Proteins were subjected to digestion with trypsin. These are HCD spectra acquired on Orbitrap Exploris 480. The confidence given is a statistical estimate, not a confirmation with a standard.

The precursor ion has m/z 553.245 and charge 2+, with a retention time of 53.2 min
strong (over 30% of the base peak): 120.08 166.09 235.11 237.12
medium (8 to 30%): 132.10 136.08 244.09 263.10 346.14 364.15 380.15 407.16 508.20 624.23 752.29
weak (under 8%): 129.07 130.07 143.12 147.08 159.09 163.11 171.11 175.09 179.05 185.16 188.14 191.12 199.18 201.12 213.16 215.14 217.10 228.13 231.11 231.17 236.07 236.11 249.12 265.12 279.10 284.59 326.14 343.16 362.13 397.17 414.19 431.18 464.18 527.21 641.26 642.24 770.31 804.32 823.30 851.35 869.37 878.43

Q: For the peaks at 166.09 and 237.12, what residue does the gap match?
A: The residue mass of alanine (A) is 71.04, which matches the gap of 71.03.

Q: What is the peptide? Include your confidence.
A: {"DFTYDQVAF": "99%"}

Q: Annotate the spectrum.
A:
166.09 y1
237.12 y2
263.10 b2
364.15 b3
527.21 b4
642.24 b5
770.31 b6
869.37 b7
346.14 b3-H2O
624.23 b5-H2O
752.29 b6-H2O
851.35 b7-H2O
235.11 a2
143.12 internal-VA-CO
171.11 internal-VA
228.13 internal-QV
231.11 internal-FT-H2O
244.09 internal-DQ
249.12 internal-FT
265.12 internal-TY
279.10 internal-YD
343.16 internal-DQV
362.13 internal-TYD-H2O
380.15 internal-TYD
407.16 internal-YDQ
508.20 internal-TYDQ
120.08 immonium F
136.08 immonium Y

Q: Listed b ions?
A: b2, b3, b4, b5, b6 and b7.

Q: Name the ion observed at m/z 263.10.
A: m/z 263.10 corresponds to b2, i.e. the first 2 residues (DF), charge 1+.

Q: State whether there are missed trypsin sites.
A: No.